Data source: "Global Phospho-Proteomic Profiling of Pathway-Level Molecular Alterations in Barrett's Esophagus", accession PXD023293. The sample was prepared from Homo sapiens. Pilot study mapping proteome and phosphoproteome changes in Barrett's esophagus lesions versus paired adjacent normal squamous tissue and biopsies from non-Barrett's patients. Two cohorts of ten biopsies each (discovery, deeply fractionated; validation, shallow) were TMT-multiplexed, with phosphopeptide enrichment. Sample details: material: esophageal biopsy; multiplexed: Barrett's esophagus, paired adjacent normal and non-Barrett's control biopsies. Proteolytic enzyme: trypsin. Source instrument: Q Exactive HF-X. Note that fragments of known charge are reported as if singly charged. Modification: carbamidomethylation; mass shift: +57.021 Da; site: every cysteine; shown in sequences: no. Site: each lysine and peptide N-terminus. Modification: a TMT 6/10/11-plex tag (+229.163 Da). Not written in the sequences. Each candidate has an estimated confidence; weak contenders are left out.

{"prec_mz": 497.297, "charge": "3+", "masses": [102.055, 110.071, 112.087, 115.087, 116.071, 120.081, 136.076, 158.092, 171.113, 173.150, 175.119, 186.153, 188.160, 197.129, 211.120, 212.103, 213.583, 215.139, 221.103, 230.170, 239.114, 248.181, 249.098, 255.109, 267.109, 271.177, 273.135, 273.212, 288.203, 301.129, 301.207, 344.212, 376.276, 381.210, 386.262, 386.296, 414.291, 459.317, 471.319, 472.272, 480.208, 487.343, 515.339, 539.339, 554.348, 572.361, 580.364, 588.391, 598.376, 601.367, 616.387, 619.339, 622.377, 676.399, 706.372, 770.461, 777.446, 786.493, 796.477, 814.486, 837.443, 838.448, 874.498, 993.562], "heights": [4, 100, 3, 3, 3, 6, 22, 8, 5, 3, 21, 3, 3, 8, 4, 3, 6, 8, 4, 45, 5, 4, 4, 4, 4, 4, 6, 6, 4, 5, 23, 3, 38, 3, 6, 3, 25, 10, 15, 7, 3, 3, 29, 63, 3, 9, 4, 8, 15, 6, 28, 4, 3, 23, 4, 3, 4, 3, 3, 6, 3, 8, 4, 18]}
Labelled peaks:
- 110.071: imm(H)
- 136.076: imm(Y)
- 197.129: int. LT-H2O
- 211.120: int. TH-CO
- 215.139: int. LT
- 221.103: int. TH-H2O
- 230.170: tag ion
- 239.114: int. TH
- 273.135: int. HY-CO
- 273.212: a1
- 301.129: int. HY
- 301.207: b1
- 376.276: y1
- 386.296: a2
- 414.291: b2
- 487.343: a3
- 515.339: b3
- 539.339: y2
- 588.391: a4
- 598.376: b4-H2O
- 616.387: b4
- 676.399: y3
- 777.446: y4
- 786.493: a6
- 796.477: b6-H2O
- 814.486: b6
- 874.498: y5
Peptide candidates:
1. ALTTPTHYK, 0.99
Formula: C63[13C]8H114N14[15N]2O18
Calculated monoisotopic mass: 1488.8706 Da
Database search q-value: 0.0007
From protein: Nuclear pore complex protein Nup98-Nup96 (NUP98, P52948)
Precursor neutral mass: 1488.869 Da
Residues whose order the peaks leave open: none